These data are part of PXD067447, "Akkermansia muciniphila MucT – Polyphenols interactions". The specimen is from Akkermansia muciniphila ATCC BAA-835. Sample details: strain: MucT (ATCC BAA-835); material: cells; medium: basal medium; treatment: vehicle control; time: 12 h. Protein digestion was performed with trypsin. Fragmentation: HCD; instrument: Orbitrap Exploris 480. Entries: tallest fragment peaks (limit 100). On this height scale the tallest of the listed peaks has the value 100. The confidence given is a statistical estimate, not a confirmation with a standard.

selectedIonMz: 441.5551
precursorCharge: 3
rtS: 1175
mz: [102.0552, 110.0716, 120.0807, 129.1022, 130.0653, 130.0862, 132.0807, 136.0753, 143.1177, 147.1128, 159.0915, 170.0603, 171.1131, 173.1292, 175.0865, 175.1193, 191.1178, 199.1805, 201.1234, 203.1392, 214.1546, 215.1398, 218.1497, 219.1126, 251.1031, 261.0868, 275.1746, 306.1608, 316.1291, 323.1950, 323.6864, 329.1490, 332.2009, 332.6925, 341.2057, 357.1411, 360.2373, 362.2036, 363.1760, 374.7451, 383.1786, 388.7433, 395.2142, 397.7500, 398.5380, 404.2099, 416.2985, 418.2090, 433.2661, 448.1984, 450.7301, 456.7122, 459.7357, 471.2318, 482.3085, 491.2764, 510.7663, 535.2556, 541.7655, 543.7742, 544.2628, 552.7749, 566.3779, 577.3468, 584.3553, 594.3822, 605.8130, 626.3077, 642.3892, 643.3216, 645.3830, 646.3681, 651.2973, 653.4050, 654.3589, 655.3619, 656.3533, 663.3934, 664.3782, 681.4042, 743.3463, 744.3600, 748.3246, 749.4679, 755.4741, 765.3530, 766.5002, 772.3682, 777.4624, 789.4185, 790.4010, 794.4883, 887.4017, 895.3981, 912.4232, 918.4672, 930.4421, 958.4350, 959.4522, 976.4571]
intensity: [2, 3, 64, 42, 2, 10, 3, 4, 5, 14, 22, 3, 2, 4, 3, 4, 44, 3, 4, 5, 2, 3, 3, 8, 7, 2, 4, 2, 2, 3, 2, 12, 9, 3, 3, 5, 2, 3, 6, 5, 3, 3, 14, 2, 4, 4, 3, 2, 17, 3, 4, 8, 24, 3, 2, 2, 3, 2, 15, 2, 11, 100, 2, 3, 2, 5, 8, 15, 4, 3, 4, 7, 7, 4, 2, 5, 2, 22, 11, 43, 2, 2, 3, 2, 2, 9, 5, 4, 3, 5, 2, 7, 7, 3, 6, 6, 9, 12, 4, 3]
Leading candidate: AFWEERAASGAK
P(correct): 99%
Close rivals: none in contention
Mods: none; Formula: C59H87N17O18; Precursor mass error: +1.5 ppm; Intensity explained: 50%; Bonds covered: 8 of 11; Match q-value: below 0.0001; Protein: assimilatory sulfite reductase (NADPH) (Amuc_0631, B2UPJ1); Position in protein: 247-258; Order taken from the database: E5-A8
Ions assigned:
ion	m/z
y1	147.1128
y2	218.1497
y3	275.1746
y4	362.2036
y8	789.4185
y8++	395.2142
y9	918.4672
y9++	459.7357
y10++	552.7749
y11++	626.3077
b2	219.1126
y1-H2O	129.1022
y1-NH3	130.0862
y2-NH3	201.1234
y9-H2O++	450.7301
y10-H2O++	543.7742
y10-NH3++	544.2628
a2	191.1178
int. WE	316.1291
imm. E	102.0552
imm. F	120.0807
imm. W	159.0915